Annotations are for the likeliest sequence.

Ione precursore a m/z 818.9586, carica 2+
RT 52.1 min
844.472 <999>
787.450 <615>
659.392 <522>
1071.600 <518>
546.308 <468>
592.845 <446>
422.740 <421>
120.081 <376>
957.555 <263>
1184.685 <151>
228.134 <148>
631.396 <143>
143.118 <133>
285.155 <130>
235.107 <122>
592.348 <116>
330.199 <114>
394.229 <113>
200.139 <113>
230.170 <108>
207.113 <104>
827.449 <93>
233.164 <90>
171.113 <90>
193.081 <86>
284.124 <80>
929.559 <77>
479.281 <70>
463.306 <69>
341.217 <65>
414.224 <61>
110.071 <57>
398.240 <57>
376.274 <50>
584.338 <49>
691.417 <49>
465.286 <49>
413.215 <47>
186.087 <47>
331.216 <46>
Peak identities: 193.081: y(2) +SS, 331.216: b(1) +[+229.1629]-T, 546.308: b(3) +TN, 659.392: b(4) +I, 787.450: b(5) +Q, 844.472: b(6) +G, 957.555: b(7) +I, 1071.600: b(8) +N, 1184.685: b(9) +L, 827.449: b(6)-NH3, 631.396: a(4), 929.559: a(7), 143.118: int(GI-CO), 171.113: int(GI), 186.087: int(QG), 200.139: int(NI-CO), 207.113: int(FS-CO), 228.134: int(NI), 235.107: int(FS), 285.155: int(GIN), 341.217: int(INL), 398.240: int(GINL), 413.215: int(NIQG), 120.081: imm. F, 230.170: cleaved tag
Suggested sequence: [+229.1629]-TTNIQGINLLFSS - 0.99
Mods: a TMT 6/10/11-plex tag on the N-terminus
Molecular formula: C70[13C]4H122N17[15N]O23
Calculated monoisotopic mass: 1635.9035 Da
Precursor error: -0.5 ppm
Backbone bonds with an ion: 9 of 12
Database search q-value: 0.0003
Order taken from the database: T2-N3, L10-F11

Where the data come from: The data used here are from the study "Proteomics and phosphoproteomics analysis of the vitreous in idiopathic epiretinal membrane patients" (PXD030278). This sample is of Homo sapiens origin. Recorded for this sample: material: vitreous humor. The sample was digested using trypsin. Peptides were fragmented with HCD and the spectra were recorded on Orbitrap Exploris 480.